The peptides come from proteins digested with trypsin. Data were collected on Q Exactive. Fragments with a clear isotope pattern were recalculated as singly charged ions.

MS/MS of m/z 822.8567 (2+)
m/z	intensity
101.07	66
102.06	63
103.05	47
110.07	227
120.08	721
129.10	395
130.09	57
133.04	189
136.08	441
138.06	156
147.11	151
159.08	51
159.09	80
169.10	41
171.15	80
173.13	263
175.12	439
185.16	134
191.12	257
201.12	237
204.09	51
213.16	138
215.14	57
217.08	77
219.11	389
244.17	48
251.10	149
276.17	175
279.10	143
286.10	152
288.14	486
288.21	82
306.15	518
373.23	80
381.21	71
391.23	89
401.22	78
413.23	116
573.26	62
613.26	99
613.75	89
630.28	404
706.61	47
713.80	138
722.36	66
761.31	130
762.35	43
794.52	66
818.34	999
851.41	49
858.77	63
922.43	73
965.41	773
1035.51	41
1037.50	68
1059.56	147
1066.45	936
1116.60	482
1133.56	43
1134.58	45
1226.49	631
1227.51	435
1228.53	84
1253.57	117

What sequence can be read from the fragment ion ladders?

Precursor m/z = 822.8567, charge = 2+, neutral mass = 1643.699 Da.

y ions: C-terminus first, starting mass water plus a proton (19.018):
y1 175.12: +156.10 = R
y2 276.17: +101.05 = T
y3 413.23: +137.06 = H
y4 573.26: +160.03 = C(+57.02)
y5 630.28: +57.02 = G
y6 761.31: +131.03 = M
y7 818.34: +57.03 = G
y8 965.41: +147.07 = F
y9 1066.45: +101.04 = T
y10 1226.49: +160.04 = C(+57.02)
From the last y ion up to MH+: 418.22 = an unassigned stretch

The b series goes from the N-terminus, and its starting value is a proton (1.007):
b2 219.11: +218.10 = a gap consistent with A + F
b3 306.15: +87.04 = S

Across the two ladders, b 306.15 to the complement of y 1226.49: 113.07 = L/I

That gives [218.10 Da]SLC[+57.0215]TFGMGC[+57.0215]HTR; these steps do not settle the rest. L is written for L/I.

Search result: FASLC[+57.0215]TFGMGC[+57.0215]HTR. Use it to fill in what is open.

FA accounts for the 218.10 gap (calc. 218.106).
Peptide mass: 1643.701 Da (calculated).

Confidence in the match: 99%
Assignments:
* 175.12 = y1 +R
* 276.17 = y2 +T
* 413.23 = y3 +H
* 573.26 = y4 +C[+57.0215]
* 630.28 = y5 +G
* 761.31 = y6 +M
* 818.34 = y7 +G
* 965.41 = y8 +F
* 1066.45 = y9 +T
* 1226.49 = y10 +C[+57.0215]
* 613.75 = y10^2+
* 713.80 = y12^2+ +SL
* 219.11 = b2 +FA
* 306.15 = b3 +S
* 613.26 = y5-NH3
* 288.14 = b3-H2O
* 401.22 = b4-H2O
* 191.12 = a2
* 159.08 = int. AS
* 173.13 = int. SL-CO
* 201.12 = int. SL
* 110.07 = immonium H
* 120.08 = immonium F
* 133.04 = immonium C(cam)